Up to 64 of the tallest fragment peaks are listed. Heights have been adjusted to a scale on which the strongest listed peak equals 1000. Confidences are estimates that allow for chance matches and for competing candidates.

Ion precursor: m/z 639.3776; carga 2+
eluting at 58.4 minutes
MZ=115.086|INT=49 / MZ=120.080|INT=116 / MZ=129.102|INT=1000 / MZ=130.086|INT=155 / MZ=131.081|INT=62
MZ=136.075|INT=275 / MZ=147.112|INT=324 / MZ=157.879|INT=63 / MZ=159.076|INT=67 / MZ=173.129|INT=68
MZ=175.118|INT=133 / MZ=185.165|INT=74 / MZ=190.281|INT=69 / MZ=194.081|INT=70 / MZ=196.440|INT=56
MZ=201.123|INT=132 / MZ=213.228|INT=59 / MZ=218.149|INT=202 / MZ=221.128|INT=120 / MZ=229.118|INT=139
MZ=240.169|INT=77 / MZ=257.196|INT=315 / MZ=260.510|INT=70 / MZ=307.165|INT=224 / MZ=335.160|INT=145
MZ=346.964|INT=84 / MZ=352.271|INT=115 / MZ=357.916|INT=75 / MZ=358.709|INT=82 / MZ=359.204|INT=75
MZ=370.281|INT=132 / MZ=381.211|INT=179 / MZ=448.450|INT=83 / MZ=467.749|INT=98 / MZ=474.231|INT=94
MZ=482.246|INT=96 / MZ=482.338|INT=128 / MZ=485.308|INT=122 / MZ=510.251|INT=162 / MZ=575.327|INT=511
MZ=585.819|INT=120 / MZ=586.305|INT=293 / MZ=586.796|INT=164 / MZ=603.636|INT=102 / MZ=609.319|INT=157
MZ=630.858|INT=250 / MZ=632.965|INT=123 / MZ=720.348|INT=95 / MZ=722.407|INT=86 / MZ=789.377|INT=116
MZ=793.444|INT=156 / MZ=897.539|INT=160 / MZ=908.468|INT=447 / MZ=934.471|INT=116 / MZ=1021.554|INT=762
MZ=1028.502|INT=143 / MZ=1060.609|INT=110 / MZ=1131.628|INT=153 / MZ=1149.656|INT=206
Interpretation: KKIDALVEYAK (99%)
PTMs: none
Elemental formula: C59H100N14O17
Share of listed intensity explained: 64%
Cleavages seen: 10 of 10
Neutral mass: 1276.741 Da
Order taken from the database: none
Fragment ions: 129.102 = y1-H2O, 1021.554 = y9, 575.327 = y10^2+, 908.468 = y8, 147.112 = y1, 257.196 = b2, 136.075 = Imm-Y, 630.858 = parent-NH3^2+, 1149.656 = y10, 218.149 = y2, 381.211 = y3, 510.251 = y4, 897.539 = b8, 609.319 = y5, 793.444 = y7, 130.086 = y1-NH3, 1131.628 = b10, 229.118 = internal ID, 370.281 = b3, 201.123 = y2-NH3, 485.308 = b4, 352.271 = b3-H2O, 1060.609 = b9, 722.407 = y6, 240.169 = b2-NH3

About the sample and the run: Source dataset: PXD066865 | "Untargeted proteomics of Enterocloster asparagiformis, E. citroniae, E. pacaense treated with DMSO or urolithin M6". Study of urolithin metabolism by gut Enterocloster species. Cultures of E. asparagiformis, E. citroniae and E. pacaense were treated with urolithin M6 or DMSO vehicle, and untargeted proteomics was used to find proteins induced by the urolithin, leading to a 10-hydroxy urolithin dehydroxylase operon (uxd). Experimental condition: material: cell lysate; treatment: vehicle (DMSO); time: 4 h. Proteins were cut into peptides with trypsin. The instrument used was Orbitrap Fusion.